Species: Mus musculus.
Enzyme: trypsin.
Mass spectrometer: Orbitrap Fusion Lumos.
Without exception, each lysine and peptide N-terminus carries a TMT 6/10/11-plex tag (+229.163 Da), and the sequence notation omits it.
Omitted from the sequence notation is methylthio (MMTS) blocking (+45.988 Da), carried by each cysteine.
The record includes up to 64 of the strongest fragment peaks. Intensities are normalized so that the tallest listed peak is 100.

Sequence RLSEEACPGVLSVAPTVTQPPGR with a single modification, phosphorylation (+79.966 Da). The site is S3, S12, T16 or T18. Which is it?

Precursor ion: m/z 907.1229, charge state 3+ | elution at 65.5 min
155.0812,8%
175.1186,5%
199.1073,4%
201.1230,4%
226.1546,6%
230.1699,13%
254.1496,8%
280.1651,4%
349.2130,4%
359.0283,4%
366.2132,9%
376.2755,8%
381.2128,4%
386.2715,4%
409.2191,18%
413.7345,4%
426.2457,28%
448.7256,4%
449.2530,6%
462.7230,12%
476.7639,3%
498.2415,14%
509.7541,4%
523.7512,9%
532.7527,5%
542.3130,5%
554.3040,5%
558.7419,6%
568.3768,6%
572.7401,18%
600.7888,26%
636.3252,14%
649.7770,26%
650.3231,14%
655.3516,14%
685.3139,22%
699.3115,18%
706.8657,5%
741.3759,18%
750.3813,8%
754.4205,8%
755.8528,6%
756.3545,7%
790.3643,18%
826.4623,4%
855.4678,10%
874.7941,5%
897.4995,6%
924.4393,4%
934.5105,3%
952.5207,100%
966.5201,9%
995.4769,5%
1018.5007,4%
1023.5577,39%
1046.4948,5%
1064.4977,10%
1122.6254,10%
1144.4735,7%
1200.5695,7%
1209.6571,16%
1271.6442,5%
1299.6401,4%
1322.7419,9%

b7^2 at 572.7401, b9^2 at 649.7770 and b10^2 at 699.3115 will fit S3 but will not fit S12. Looking at b9^2 at 649.7770, y9 at 952.5207 and y10 at 1023.5577, the match is with S3, not with T16. b9^2 at 649.7770, y9 at 952.5207 and y10 at 1023.5577 will fit S3 but will not fit T18. The modified site is S3, giving RLS(+79.97)EEACPGVLSVAPTVTQPPGR.

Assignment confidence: 0.99
Fragment ions: 155.08 = internal PG | 175.12 = y1 | 199.11 = internal PT | 201.12 = internal LS | 230.17 = cleaved tag | 254.15 = internal PGV | 349.21 = b4-98^2 | 386.27 = b1 | 409.22 = y4-17 | 413.73 = b5-98^2 | 426.25 = y4 | 449.25 = b6-98^2 | 462.72 = b5^2 | 476.76 = y9^2 | 498.24 = b6^2 | 523.75 = b7-98^2 | 554.30 = y5 | 568.38 = b3-98 | 572.74 = b7^2 | 600.79 = b9-98^2 | 649.78 = b9^2 | 650.32 = b10-98^2 | 655.35 = y6 | 699.31 = b10^2 | 706.87 = b11-98^2 | 750.38 = b12-98^2 | 754.42 = y7 | 755.85 = b11^2 | 756.35 = b11^2 isotope | 790.36 = b12-18^2 | 826.46 = b5-98 | 855.47 = y8 | 897.50 = b6-98 | 924.44 = b5 | 934.51 = y9-18 | 952.52 = y9 | 995.48 = b6 | 1018.50 = y20-18^2 | 1023.56 = y10 | 1046.49 = b7-98 | 1122.63 = y11 | 1144.47 = b7 | 1200.57 = b9-98 | 1209.66 = y12 | 1299.64 = b10-98 | 1322.74 = y13